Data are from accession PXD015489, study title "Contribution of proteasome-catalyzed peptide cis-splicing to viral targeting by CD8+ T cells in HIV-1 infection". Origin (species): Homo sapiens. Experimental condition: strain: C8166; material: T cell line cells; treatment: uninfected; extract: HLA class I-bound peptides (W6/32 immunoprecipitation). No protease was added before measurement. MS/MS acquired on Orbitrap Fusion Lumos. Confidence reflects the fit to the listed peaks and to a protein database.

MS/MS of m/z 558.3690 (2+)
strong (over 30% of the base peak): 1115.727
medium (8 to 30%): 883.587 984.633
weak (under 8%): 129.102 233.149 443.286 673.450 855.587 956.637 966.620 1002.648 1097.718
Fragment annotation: y2+ = 233.149, y4+ = 443.286, b5+ = 673.450, b7+ = 883.587, b8+ = 984.633, b8-H2O+ = 966.620, a7+ = 855.587, a8+ = 956.637, p+ = 1115.727
Best candidate: FLRKKPLTL
Match probability: 99%
Modifications: none
Mass error: +0.7 ppm
Share of listed intensity explained: 90%
Bond coverage: 3 of 8
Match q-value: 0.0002
Source protein: Endoribonuclease ZC3H12A (ZC3H12A, Q5D1E8)
Organism: Homo sapiens
Precursor neutral mass: 1114.723 Da